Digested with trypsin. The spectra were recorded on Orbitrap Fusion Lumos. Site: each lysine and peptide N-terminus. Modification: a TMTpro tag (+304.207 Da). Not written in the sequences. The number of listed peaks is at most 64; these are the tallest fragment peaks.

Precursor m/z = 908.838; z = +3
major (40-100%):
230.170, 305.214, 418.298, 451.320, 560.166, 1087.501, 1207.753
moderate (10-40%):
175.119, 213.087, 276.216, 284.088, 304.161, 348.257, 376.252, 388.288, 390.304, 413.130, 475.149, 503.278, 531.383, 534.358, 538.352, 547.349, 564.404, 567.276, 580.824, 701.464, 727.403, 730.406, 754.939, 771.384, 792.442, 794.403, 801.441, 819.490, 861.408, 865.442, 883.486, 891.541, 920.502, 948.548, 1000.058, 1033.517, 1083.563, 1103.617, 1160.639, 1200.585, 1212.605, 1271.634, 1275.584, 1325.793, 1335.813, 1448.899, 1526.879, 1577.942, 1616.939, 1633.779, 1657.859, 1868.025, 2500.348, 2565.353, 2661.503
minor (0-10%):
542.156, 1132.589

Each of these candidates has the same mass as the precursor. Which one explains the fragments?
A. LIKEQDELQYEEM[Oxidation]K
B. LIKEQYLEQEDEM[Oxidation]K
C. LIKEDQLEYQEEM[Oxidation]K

Answer: C
The number of matched b and y ions is 6 for A, 4 for B and 8 for C.

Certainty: very high, 99%
Fragment ions:
- whole tag, 305.214
- a1, 390.304
- b1, 418.298
- y1, 451.320
- b2, 531.383
- y2-CH4SO, 534.358
- b4-NH3 2+, 538.352
- y3, 727.403
- y4-CH4SO, 792.442
- y5-CH4SO, 920.502
- y6-CH4SO, 1083.563
- b5, 1207.753
- y7-CH4SO, 1212.605
- b6, 1335.813
- b7, 1448.899
- b8, 1577.942